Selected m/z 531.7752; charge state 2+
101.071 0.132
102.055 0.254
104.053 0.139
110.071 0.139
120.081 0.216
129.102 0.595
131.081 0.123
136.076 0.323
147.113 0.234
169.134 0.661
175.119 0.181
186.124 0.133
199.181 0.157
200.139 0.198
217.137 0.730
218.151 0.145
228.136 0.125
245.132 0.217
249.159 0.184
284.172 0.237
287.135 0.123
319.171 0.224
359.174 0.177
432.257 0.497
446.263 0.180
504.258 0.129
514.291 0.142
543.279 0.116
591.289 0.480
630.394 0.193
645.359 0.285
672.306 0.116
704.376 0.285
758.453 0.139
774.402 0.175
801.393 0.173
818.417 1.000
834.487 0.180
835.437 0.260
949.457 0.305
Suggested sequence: LMNLSGYHK
Confidence in the match: near certain
Lower-ranked matches: none
PTMs: none | Molecular formula: C47H75N13O13S | Monoisotopic mass: 1061.5328 Da | Mass error: +2.9 ppm | Intensity explained: 53% | Cleavages seen: 7 of 8 | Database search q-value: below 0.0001 | Species: Cellulophaga lytica | Precursor neutral mass: 1061.536 Da | Order not fixed by the main ion series: G6-Y7
Peak identities:
- 104.053: immonium M
- 110.071: immonium H
- 129.102: y1-H2O
- 136.076: immonium Y
- 147.113: y1
- 200.139: internal NL-CO
- 217.137: a2
- 228.136: internal NL
- 245.132: b2
- 284.172: y2
- 359.174: b3
- 504.258: y4
- 591.289: y5
- 704.376: y6
- 801.393: y7-NH3
- 818.417: y7
- 949.457: y8
Looks chimeric with: ENFEEGKQVVISGR (3+, m/z 531.28): y1 175.119, y3 319.171, y4 432.257, y6 630.394, y7 758.453

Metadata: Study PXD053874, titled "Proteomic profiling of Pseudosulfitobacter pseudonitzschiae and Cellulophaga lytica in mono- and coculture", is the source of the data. Species in the dataset: Cellulophaga lytica and Pseudosulfitobacter pseudonitzschiae. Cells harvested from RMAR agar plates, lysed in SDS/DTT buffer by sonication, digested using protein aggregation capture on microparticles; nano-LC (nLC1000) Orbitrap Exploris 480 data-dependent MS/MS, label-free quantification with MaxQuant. Experimental condition: material: cells from agar colonies; medium: RMAR agar (1.2% agar). Digestion of the proteins employed trypsin. MS2 spectra: HCD, acquired on Orbitrap Exploris 480.